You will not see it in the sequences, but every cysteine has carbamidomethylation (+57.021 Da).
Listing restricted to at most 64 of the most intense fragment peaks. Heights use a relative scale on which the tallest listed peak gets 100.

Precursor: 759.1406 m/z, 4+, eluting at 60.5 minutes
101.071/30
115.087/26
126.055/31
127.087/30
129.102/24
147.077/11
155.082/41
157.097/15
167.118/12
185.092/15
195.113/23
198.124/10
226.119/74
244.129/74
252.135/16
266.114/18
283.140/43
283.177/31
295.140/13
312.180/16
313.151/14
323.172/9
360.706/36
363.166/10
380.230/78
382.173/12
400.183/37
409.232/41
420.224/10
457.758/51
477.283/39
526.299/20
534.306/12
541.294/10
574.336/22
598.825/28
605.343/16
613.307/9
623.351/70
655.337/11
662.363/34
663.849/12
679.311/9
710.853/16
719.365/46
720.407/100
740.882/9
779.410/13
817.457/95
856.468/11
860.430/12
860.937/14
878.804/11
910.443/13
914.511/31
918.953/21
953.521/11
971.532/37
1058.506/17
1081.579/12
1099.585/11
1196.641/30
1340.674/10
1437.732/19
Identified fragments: 147.077 y1 +Q, 244.129 y2 +P, 526.299 y5 +PGK, 623.351 y6 +P, 312.180 y6 2+, 720.407 y7 +P, 360.706 y7 2+, 817.457 y8 +P, 409.232 y8 2+, 914.511 y9 +P, 457.758 y9 2+, 971.532 y10 +G, 1099.585 y11 +Q, 1196.641 y12 +P, 598.825 y12 2+, 185.092 b2 +SP, 313.151 b3 +Q, 400.183 b4 +S, 779.410 b8, 740.882 b15 2+, 918.953 b19 2+, 226.119 y2-H2O, 295.140 b3-H2O, 382.173 b4-H2O, 910.443 b19-NH3 2+, 157.097 a2, 127.087 PG-CO internal, 155.082 PG internal, 167.118 PP-CO internal, 195.113 PP internal, 252.135 PPG internal, 283.140 PQG internal, 283.177 PGK internal, 323.172 PPQ internal, 380.230 PPGK internal, 420.224 PPPQ internal, 477.283 PPGKP internal, 574.336 PPPPGK internal, 605.343 PPGKPQ internal, 101.071 immonium Q
Best hit: SPQSPPGKPQGPPPQGGNQPQGPPPPPGKPQ at M+1, 90%
Mods: none
Chemical formula: C134H206N40O41
Share of listed intensity explained: 77%
Cleavages seen: 15 of 30
Source protein: Basic salivary proline-rich protein 1 (PRB1, P04280)
Organism: Homo sapiens

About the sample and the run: The sample comes from Homo sapiens. Fragmentation mode: HCD.